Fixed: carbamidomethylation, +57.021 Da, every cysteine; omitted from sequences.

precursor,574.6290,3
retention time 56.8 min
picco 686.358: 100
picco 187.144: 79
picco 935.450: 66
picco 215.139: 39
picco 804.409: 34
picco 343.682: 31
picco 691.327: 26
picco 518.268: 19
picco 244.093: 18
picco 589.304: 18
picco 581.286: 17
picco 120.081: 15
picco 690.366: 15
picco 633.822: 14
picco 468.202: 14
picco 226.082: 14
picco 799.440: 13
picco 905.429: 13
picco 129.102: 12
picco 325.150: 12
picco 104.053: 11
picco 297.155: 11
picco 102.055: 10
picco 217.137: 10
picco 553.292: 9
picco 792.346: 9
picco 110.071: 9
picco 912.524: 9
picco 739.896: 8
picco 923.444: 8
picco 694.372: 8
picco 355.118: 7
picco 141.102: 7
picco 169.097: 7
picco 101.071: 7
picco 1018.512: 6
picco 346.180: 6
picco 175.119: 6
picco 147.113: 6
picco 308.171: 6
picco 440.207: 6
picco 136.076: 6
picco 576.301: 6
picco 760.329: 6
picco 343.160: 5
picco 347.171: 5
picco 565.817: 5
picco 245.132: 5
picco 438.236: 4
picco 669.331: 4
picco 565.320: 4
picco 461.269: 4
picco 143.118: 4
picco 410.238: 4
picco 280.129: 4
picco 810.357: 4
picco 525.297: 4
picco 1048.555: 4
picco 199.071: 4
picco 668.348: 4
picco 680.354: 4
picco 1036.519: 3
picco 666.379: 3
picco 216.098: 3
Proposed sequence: ENVICGHLIPAGTGQR (99%)
Mods: only the fixed ones | Formula: C72H120N24O23S | Calculated mass: 1720.8679 Da | Bonds covered: 10 of 15 | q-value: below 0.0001 | Stretches of unproven order: E1-N2, C5-G6, G12-Q15
Labelled peaks: y1 at 175.119, y5 at 518.268, y6 at 589.304, y7 at 686.358, y7 2+ at 343.682, y8 at 799.440, y9 at 912.524, y10 2+ at 525.297, y12 2+ at 633.822, y13 2+ at 690.366, y14 2+ at 739.896, b2 at 244.093, b3 at 343.160, b7 at 810.357, b8 at 923.444, b9 at 1036.519, y7-H2O at 668.348, y7-NH3 at 669.331, b2-H2O at 226.082, b3-H2O at 325.150, b4-H2O at 438.236, b7-H2O at 792.346, b8-H2O at 905.429, b9-H2O at 1018.512, a1 at 102.055, a2 at 216.098, int. PA-CO at 141.102, int. PA at 169.097, int. GHL at 308.171, int. CGH at 355.118, int. ICGH at 468.202, imm Q at 101.071, imm H at 110.071
Likely interfering peptide: TLMLDDATAAK/2 at m/z 575.29, with y1 at 147.113, b2 at 215.139, b3 at 346.180, y5 at 461.269, y6 at 576.301, y7 at 691.327, y8 at 804.409, y9 at 935.450

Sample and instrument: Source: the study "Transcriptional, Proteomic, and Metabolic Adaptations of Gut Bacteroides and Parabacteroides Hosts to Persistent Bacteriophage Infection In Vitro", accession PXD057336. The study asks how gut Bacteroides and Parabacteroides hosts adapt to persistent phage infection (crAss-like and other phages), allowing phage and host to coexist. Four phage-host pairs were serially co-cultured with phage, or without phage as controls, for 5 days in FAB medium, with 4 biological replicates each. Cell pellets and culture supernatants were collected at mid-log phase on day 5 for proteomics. Enzyme used for proteolysis: trypsin. The fragmentation method was HCD, and the measurements were made on Orbitrap Exploris 480.